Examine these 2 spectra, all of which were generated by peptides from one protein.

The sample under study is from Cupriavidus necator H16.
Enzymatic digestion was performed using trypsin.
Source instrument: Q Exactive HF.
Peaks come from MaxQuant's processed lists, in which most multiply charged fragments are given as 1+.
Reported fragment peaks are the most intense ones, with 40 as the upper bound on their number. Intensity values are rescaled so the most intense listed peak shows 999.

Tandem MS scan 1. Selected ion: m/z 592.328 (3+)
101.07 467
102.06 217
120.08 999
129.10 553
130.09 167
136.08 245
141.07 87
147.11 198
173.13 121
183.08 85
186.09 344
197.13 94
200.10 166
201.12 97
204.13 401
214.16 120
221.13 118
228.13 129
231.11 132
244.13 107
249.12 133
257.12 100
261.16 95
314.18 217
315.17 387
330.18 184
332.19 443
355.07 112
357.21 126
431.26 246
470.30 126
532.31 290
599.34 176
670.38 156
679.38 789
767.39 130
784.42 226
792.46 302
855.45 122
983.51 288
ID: KDLLEANAQIFTVQGK
Posterior probability: 99%
Could also be: none
Fragment ions:
ion	m/z
immonium Q	101.07
immonium E	102.06
immonium F	120.08
y1-H2O	129.10
y1-NH3	130.09
y1	147.11
internal TV-CO	173.13
internal AN	186.09
internal AQ	200.10
internal TV	201.12
y2	204.13
internal FT-CO	221.13
internal VQ	228.13
internal FT-H2O	231.11
b2	244.13
internal FT	249.12
internal ANA	257.12
internal IF	261.16
y3-H2O	314.18
y3-NH3	315.17
y3	332.19
b3	357.21
y4	431.26
b4	470.30
y5	532.31
b5	599.34
b6	670.38
y6	679.38
b7-NH3	767.39
b7	784.42
y7	792.46
b8	855.45
b9	983.51

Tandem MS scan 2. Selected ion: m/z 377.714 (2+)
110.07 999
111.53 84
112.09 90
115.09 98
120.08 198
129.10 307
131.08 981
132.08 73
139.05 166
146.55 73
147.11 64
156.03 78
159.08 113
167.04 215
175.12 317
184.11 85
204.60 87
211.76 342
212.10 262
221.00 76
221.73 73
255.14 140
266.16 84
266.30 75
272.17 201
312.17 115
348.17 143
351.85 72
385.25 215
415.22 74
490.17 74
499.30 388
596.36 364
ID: SAPNLPR
Posterior probability: 98%
Could also be: none
Fragment ions:
ion	m/z
immonium R-NH3	112.09
a2	131.08
a2 13C	132.08
b2	159.08
y1	175.12
internal PN-CO	184.11
internal PN	212.10
y2-NH3	255.14
y2	272.17
y3	385.25
y4	499.30
y5	596.36

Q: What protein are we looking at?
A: Malate dehydrogenase (mdh, Q0K8F5).

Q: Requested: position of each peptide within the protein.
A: KDLLEANAQIFTVQGK (100-115), SAPNLPR (144-150).

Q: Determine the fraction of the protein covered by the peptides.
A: Together they cover 23 out of 327 residues (7%).